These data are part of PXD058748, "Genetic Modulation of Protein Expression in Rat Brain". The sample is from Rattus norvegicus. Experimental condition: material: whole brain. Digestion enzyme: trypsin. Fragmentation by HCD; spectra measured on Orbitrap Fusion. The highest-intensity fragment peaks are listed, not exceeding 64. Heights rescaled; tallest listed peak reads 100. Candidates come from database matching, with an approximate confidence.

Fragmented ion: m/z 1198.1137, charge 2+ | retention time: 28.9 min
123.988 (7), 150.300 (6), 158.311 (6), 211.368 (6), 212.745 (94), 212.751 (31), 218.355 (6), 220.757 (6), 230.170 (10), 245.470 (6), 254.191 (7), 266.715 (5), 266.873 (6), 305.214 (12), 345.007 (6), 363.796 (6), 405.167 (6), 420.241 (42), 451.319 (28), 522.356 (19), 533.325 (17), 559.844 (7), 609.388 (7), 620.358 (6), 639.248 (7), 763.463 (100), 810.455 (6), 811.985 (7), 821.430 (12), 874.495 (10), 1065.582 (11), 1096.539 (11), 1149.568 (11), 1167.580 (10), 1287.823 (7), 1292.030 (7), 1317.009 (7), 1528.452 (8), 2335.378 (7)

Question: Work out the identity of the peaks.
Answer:
m/z 305.214: intact tag
m/z 420.241: b1
m/z 451.319: y1
m/z 522.356: y2
m/z 533.325: b2
m/z 609.388: y3
m/z 620.358: b3
m/z 763.463: y5
m/z 821.430: b5
m/z 874.495: y6-NH3
m/z 1065.582: y8
m/z 1096.539: b8
m/z 1149.568: b9-H2O
m/z 1167.580: b9

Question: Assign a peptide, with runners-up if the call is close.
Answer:
#1 [+304.2071]-DLSSNSTSAYSSQPGSAK[+304.2071] (0.99)

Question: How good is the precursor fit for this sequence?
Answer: The m/z calculates to 1198.1153, so the error is -1.3 ppm.

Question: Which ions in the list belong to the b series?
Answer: b1, b2, b3, b5, b8 and b9.